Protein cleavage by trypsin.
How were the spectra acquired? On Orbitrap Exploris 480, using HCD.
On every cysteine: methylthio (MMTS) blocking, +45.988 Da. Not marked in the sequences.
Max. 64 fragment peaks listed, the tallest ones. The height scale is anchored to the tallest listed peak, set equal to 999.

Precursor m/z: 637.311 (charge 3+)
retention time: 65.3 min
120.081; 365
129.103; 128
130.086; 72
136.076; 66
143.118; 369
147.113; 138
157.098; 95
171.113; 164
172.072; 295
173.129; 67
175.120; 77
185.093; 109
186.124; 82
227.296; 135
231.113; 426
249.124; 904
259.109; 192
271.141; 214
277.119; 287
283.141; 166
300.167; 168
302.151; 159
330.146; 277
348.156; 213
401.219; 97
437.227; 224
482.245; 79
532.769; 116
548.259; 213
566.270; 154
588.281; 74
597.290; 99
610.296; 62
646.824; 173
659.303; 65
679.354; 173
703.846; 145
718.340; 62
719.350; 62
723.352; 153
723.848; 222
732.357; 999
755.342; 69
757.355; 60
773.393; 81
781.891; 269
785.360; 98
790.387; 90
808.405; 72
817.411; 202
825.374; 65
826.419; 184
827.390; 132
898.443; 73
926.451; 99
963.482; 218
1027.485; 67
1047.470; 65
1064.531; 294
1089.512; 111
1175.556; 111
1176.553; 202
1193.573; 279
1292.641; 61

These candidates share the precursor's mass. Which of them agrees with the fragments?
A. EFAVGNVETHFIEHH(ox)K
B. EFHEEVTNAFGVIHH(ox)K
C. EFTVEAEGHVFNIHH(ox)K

A (EFAVGNVETHFIEHH(ox)K).

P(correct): 90%
Ions assigned:
imm F 120.081
y1-H2O 129.103
y1-NH3 130.086
internal-AV-CO 143.118
y1 147.113
internal-VG 157.098
internal-AV 171.113
internal-GN 172.072
a2 249.124
b2-H2O 259.109
internal-VGN 271.141
b2 277.119
y2-NH3 283.141
y2 300.167
b3-H2O 330.146
b3 348.156
y3 437.227
y7^2+ 482.245
y8^2+ 532.769
y4-H2O 548.259
y4 566.270
y9-H2O^2+ 588.281
y9^2+ 597.290
y10^2+ 646.824
y5 679.354
y11^2+ 703.846
y12-H2O^2+ 723.352
y12-NH3^2+ 723.848
y12^2+ 732.357
y13^2+ 781.891
y6-H2O 808.405
y14^2+ 817.411
y6 826.419
y7 963.482
y8 1064.531
y9-H2O 1175.556
y9-NH3 1176.553
y9 1193.573
y10 1292.641